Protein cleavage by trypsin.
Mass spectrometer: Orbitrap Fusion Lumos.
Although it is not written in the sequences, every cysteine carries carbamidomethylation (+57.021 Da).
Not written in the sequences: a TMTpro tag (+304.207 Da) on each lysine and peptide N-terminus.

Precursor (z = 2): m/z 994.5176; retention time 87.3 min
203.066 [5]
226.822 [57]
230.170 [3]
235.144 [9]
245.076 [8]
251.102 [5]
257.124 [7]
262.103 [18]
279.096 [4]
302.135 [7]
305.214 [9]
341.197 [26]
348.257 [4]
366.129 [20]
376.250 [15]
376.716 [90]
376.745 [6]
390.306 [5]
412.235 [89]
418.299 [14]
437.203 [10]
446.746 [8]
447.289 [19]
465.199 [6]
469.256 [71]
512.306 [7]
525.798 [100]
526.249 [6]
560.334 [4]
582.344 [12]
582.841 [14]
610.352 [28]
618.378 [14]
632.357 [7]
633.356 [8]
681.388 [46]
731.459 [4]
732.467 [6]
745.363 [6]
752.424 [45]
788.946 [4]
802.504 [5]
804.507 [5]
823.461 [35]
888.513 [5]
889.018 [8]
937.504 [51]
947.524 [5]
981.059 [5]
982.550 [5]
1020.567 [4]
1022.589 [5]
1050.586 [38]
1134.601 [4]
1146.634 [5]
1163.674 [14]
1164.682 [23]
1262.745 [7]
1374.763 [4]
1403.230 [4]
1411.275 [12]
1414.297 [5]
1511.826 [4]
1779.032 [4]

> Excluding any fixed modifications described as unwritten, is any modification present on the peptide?
The answer is no.

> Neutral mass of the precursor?
Evaluating 2 × (m/z − 1.00728) gives 1987.021 Da.

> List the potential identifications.
AAYAAANLLVSDYVNE
How sure: 99%

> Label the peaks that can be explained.
937.504 b7, 681.388 b4, 752.424 b5, 1050.586 b8, 823.461 b6, 610.352 b3, 366.129 int(SDY), 447.289 b2, 262.103 y2, 376.250 b1, 1163.674 b9, 305.214 tag ion, 245.076 y2-NH3, 257.124 int(AAN), 302.135 int(VSD), 1262.745 b10, 465.199 int(VSDY), 1022.589 a8, 348.257 a1

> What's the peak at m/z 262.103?
Ion y2 is the peak at m/z 262.103: the last 2 residues (NE), charge 1+.

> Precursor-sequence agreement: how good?
Expected m/z 994.5184; deviation -0.8 ppm.